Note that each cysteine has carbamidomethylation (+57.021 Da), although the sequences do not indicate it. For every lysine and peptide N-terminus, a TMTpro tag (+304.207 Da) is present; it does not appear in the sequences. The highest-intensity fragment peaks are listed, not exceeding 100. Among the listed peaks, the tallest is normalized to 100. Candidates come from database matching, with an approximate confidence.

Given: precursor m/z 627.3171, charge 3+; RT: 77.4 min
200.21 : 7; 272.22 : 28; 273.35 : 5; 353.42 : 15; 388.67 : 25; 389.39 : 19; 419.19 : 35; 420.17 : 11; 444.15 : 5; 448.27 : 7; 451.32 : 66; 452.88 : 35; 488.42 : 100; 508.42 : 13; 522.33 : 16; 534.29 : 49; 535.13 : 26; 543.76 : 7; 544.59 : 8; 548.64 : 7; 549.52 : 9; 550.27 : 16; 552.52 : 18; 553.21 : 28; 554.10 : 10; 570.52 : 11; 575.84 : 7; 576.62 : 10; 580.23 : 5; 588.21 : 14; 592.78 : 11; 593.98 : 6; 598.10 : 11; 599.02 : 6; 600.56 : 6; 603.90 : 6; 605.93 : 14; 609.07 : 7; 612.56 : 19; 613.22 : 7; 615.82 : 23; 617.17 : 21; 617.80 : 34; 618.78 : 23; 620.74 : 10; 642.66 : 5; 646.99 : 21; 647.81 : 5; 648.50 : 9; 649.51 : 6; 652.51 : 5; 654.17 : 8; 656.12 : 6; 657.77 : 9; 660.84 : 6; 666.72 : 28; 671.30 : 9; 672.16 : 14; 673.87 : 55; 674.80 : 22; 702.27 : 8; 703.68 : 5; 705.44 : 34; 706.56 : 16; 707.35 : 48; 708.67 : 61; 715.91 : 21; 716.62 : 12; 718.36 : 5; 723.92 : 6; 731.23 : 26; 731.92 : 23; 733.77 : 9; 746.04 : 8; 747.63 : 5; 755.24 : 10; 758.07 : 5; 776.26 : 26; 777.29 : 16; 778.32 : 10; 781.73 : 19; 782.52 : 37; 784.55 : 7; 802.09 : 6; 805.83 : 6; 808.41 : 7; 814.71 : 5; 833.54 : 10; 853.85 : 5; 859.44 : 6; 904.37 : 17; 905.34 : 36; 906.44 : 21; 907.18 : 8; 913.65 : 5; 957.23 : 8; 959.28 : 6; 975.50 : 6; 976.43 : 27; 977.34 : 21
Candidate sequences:
1. AEAEAQAEELS[Formyl]FPR, 90%
Chemical formula: C75[13C]7H127N19[15N]2O29
Calculated monoisotopic mass: 1878.9284 Da
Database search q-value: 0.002
Peaks accounted for: 272.22 y2 | 388.67 y6++ or b5++ | 419.19 y3 | 420.17 y3 isotope | 452.88 y7++ or b6++ | 488.42 b7++ | 534.29 y4 | 553.21 y9++ or b8++ | 588.21 y10++ | 617.17 b9++ | 673.87 b10++ | 705.44 b4 | 706.56 b4 isotope | 731.23 b11++ | 776.26 y6 or b5 | 904.37 b6 | 905.34 y7 | 906.44 y7 isotope | 975.50 b7 | 976.43 y8 | 977.34 y8 isotope

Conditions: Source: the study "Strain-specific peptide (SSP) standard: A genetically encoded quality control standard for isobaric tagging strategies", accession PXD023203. This one is from Mus musculus. The sample: material: liver; mixed channels: liver from 8 mouse strains (129S1/SvImJ, A/J, C57BL/6J, CAST/EiJ, NOD/ShiLtJ, NZO/HlLtJ, PWK/PhJ, WSB/EiJ). Digested with trypsin. Acquisition: CID on Orbitrap Eclipse. MS2 resolution: low (0.5 m/z tolerance).